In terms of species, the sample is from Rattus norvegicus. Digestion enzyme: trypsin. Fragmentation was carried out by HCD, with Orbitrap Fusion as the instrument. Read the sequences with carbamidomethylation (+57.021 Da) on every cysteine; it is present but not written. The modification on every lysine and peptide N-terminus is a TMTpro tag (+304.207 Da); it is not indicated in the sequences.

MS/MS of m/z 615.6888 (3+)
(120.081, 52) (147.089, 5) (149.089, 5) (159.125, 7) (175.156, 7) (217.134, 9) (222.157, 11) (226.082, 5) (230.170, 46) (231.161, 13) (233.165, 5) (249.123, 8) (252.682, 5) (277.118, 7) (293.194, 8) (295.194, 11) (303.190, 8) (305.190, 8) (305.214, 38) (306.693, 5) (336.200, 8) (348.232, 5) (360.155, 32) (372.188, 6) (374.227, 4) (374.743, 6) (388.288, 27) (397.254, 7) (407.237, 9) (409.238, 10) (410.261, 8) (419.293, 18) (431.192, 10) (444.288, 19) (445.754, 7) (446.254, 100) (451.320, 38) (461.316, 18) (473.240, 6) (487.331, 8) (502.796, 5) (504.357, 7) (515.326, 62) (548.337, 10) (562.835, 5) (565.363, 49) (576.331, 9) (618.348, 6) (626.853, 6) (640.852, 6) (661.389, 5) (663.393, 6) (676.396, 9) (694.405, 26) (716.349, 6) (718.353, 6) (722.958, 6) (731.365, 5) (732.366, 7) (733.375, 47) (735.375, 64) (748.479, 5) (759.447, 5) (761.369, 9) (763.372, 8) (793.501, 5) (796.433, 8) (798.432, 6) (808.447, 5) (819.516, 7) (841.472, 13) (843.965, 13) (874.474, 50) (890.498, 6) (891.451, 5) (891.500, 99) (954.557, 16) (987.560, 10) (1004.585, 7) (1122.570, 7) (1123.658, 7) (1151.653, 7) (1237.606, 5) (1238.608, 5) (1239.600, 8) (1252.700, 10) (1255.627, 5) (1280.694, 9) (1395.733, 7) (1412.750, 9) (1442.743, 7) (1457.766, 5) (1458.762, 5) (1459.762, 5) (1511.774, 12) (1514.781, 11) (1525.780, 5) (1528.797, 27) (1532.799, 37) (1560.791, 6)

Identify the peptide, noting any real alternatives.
{"RAPFDLFENK": "99%"}

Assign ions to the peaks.
b5++ 446.254 | b5 891.500 | b2-NH3 515.326 | immonium F 120.081 | b5-NH3 874.474 | y2 565.363 | y1 451.320 | whole tag 305.214 | internal PFD 360.155 | y3 694.405 | b1 461.316 | y5 954.557 | b1++ 231.161 | y4 841.472 | y2-NH3 548.337 | b6-NH3 987.560 | internal APFD 431.192 | a8 1252.700 | b8 1280.694 | b7++ 576.331 | y3-H2O 676.396 | internal FE-CO 249.123 | b6 1004.585 | a7 1123.658 | b7 1151.653 | internal FE 277.118 | a2 504.357 | internal PFDL 473.240 | b8++ 640.852 | b4-NH3 759.447 | b6++ 502.796 | b3-NH3++ 306.693

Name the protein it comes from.
Heat shock protein HSP 90-beta (Hsp90ab1, P34058), residues 338 to 347.

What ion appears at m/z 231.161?
The peak at m/z 231.161 belongs to b1++, i.e. the first residue (R), charge 2+.

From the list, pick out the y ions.
y1, y2, y3, y4 and y5.

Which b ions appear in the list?
b1, b5, b6, b7 and b8.